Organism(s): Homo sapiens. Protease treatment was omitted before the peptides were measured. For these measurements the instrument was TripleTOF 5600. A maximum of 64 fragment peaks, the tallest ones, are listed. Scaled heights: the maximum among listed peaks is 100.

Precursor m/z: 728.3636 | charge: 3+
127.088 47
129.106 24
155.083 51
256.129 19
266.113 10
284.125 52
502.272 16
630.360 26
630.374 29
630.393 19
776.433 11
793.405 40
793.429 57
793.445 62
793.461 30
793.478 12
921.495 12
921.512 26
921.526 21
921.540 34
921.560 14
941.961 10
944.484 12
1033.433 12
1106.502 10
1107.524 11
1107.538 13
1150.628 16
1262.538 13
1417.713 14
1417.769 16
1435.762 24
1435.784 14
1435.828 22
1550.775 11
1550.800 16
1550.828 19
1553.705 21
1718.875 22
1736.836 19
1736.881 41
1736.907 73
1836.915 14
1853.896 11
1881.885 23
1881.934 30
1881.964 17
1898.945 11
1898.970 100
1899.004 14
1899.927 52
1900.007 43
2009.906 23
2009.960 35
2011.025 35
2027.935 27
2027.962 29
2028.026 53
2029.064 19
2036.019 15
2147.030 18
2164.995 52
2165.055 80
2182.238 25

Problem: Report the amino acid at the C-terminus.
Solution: It is glutamine (Q).

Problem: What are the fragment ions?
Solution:
502.27  y4+
630.37  y5+
793.43  y6+
921.53  y7+
1150.63  y9+
1435.78  y11+
1550.80  y12+
1736.88  y13+
1899.93  y14+
155.08  b2+
284.13  b3+
1033.43  b8+
1262.54  b10+
1553.71  b12+
1417.77  y11-H2O+
1718.88  y13-H2O+
1881.93  y14-H2O+
941.96  y14-NH3++
266.11  b3-H2O+
127.09  a2+
256.13  a3+

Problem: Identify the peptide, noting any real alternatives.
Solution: GPEYWDRETQKYKRQAQ [high, 99%]